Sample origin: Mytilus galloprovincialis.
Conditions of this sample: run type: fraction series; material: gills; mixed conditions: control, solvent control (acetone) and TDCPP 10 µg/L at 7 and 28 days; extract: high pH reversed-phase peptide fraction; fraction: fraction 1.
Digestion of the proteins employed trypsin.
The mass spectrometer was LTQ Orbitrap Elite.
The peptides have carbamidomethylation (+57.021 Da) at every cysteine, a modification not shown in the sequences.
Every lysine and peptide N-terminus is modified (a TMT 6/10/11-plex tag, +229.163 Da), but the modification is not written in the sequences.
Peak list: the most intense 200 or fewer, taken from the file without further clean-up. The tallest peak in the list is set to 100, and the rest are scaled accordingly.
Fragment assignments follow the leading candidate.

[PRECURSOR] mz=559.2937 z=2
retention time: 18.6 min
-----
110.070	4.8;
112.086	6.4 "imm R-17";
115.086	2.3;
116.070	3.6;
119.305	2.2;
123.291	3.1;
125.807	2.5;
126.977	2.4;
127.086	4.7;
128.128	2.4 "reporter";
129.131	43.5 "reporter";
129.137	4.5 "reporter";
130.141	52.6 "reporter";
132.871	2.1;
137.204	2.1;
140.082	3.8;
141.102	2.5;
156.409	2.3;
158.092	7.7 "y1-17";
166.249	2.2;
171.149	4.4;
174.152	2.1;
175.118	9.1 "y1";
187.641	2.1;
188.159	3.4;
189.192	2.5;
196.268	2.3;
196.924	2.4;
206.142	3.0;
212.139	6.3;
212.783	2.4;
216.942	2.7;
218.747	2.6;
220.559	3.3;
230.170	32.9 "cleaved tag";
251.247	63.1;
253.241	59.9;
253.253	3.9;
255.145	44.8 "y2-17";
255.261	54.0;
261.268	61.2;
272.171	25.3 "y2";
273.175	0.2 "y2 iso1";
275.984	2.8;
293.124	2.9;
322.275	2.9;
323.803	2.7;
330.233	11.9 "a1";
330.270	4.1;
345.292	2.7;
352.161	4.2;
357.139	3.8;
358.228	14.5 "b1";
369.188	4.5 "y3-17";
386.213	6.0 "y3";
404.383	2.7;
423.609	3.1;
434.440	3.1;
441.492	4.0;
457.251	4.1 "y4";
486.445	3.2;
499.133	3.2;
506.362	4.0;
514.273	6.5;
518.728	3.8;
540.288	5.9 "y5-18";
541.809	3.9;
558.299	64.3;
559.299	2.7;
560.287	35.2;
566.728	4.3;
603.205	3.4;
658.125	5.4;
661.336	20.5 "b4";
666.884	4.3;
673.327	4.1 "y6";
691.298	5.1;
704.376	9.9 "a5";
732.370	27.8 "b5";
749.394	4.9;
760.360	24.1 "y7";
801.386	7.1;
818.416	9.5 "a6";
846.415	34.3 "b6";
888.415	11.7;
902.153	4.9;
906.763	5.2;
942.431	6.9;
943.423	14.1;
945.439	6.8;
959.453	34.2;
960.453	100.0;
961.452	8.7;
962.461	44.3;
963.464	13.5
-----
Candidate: QSDTANPR
Certainty: confident
Formula: C42[13C]4H77N14[15N]O17; Calculated monoisotopic mass: 1116.5726 Da; Explained intensity: 34%; Bond coverage: 6 of 7; Protein: Centrosome and spindle pole-associated protein 1 (MGAL_10B019542, A0A8B6C2U8); Residues: 1481-1488; Residues whose order the peaks leave open: D3-T4